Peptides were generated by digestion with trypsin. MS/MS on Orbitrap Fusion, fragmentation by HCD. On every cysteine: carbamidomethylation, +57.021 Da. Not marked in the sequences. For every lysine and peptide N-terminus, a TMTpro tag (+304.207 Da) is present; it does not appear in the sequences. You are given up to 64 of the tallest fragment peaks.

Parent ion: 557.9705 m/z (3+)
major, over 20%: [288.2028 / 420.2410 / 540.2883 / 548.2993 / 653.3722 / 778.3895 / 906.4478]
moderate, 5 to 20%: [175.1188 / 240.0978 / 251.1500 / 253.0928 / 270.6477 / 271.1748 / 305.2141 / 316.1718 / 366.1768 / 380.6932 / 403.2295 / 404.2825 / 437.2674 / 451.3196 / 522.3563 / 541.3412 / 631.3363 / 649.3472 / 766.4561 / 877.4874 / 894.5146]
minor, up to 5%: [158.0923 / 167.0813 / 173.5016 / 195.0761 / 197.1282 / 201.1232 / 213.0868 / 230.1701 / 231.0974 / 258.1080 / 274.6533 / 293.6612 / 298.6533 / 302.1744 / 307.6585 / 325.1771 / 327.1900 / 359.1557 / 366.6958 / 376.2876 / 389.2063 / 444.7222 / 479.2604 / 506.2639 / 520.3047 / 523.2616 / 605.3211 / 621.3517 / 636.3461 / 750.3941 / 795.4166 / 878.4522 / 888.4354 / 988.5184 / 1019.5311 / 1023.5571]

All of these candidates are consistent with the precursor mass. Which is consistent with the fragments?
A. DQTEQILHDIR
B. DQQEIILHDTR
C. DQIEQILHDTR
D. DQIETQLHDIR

Select A (DQTEQILHDIR).

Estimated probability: 99%
Peak labels:
mz,ion
175.12,y1
288.20,y2
403.23,y3
540.29,y4
270.65,y4²⁺
653.37,y5
327.19,y5²⁺
766.46,y6
894.51,y7
1023.56,y8
420.24,b1
548.30,b2
649.35,b3
778.39,b4
906.45,b5
1019.53,b6
158.09,y1-NH3
271.17,y2-NH3
523.26,y4-NH3
636.35,y5-NH3
877.49,y7-NH3
631.34,b3-H2O
888.44,b5-H2O
520.30,a2
621.35,a3
750.39,a4
878.45,a5
213.09,int(TE-H2O)
231.10,int(TE)
240.10,int(EQ-H2O)
251.15,int(LH)
253.09,int(HD)
258.11,int(EQ)
359.16,int(QTE)
366.18,int(LHD)
479.26,int(ILHD)
305.21,intact tag